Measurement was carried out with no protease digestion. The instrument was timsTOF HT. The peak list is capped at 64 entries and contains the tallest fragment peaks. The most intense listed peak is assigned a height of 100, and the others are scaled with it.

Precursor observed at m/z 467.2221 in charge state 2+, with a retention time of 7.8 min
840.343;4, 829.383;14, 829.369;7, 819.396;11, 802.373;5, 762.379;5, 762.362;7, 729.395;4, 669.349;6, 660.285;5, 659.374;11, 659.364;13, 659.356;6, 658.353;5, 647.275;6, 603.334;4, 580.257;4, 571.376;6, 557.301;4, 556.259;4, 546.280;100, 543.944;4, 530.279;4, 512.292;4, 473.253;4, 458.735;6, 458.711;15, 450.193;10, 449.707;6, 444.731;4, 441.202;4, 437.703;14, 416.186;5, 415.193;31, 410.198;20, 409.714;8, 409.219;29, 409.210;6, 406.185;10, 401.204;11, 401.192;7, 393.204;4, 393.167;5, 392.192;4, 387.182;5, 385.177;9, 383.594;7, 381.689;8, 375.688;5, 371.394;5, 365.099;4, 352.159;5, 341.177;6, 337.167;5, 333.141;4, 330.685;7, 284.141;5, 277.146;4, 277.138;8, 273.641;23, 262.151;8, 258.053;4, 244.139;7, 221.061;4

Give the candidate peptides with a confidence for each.
NGCIHRSF
Probability correct: 0.99

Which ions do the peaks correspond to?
{"244.14": "int. RS", "258.05": "b3-NH3", "273.64": "y4^2", "381.69": "y6^2", "392.19": "y3-NH3", "401.19": "y7-H2O^2", "409.22": "y3", "410.20": "y7^2", "458.71": "precursor-NH3^2", "546.28": "y4", "659.36": "y5", "762.38": "y6", "802.37": "y7-NH3", "819.40": "y7"}

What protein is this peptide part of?
STE20-related kinase adapter protein beta (Stradb, Q8K4T3), residues 178 to 185.

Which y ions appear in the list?
y3, y4, y5, y6 and y7.